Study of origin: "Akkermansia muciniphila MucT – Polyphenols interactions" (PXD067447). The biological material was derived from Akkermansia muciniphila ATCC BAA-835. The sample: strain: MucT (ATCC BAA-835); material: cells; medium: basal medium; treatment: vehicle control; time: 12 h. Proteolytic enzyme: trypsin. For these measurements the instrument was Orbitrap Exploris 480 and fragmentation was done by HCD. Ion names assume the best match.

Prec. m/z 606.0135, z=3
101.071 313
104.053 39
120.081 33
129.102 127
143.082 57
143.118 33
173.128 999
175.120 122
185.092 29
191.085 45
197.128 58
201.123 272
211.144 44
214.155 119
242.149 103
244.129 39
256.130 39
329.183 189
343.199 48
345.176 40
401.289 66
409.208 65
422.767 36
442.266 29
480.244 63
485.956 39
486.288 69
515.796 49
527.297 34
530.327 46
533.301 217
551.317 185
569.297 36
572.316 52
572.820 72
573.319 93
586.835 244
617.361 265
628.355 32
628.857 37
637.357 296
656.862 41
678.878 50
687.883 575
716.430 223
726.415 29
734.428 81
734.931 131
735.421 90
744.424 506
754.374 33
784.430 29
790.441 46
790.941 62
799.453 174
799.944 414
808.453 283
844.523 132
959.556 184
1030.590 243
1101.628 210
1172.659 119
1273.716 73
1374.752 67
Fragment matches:
175.12 y1
401.29 y3
530.33 y4
617.36 y5
716.43 y6
844.52 y7
422.77 y7^2+
959.56 y8
1030.59 y9
515.80 y9^2+
1101.63 y10
551.32 y10^2+
1172.66 y11
586.84 y11^2+
1273.72 y12
637.36 y12^2+
1374.75 y13
687.88 y13^2+
744.42 y14^2+
808.45 y15^2+
201.12 b2
329.18 b3
442.27 b4
628.36 y12-H2O^2+
678.88 y13-H2O^2+
735.42 y14-H2O^2+
799.45 y15-H2O^2+
799.94 y15-NH3^2+
173.13 a2
143.08 internal AA
214.16 internal LQ-CO
242.15 internal LQ
244.13 internal DK
343.20 internal QLT
345.18 internal TTAA
101.07 Q immonium
628.86 y12-H2O^2+ isotope
Possible sequences: {"SLQLTTAAADKVSELIR": "99%"}
PTMs: none
Calculated mass: 1815.0102 Da
Precursor error: +4.7 ppm
Explained intensity: 81%
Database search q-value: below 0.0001
Protein match: Transporter, hydrophobe/amphiphile efflux-1 (HAE1) family (Amuc_2042, B2UP81)
Organism: Akkermansia muciniphila
Measured neutral mass: 1815.019 Da
Order taken from the database: S1-L2